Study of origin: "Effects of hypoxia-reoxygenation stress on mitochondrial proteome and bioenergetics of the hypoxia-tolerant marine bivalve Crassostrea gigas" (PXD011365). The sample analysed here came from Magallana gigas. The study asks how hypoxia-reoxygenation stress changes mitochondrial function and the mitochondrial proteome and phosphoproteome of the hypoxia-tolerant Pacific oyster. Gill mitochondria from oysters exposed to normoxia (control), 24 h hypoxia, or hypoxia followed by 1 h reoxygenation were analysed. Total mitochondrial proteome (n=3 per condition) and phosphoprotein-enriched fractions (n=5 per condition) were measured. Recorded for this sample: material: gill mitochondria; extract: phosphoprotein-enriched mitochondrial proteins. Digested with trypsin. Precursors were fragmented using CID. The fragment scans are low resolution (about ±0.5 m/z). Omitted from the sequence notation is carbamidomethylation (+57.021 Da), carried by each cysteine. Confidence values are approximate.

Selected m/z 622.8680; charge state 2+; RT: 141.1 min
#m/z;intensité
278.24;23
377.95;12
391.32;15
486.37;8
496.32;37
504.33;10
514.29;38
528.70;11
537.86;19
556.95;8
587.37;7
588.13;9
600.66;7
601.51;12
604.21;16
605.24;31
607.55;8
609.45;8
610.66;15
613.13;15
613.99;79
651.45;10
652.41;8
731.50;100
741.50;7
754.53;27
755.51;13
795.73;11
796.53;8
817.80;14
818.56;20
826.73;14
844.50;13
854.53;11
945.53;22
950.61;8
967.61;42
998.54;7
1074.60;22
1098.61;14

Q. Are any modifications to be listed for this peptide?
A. No modification to report.

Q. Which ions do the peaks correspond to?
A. y2 = 278.24; y3 = 391.32; y4 = 504.33; y6 = 731.50; y7 = 844.50; y8 = 945.53; y9 = 1074.60; y9(2+) = 537.86; y10(2+) = 587.37; b5 = 514.29; b7 = 741.50; b8 = 854.53; b9 = 967.61; b10 = 1098.61; b5-18 = 496.32; b6-18 = 609.45; b9-17 = 950.61; y4-18 or a5 = 486.37; parent-18(2+) = 613.99

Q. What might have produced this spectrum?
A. AVETLLNILMK, probability 99%

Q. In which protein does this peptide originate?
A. Mitochondria-eating protein (A0A8W8KVY6), residues 237 to 247.

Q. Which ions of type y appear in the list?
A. y2, y3, y4, y6, y7, y8, y9 and y10.

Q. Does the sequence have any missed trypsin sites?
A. None present.

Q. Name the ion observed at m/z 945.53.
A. m/z 945.53 represents y8, namely the last 8 residues (TLLNILMK), charge 1+.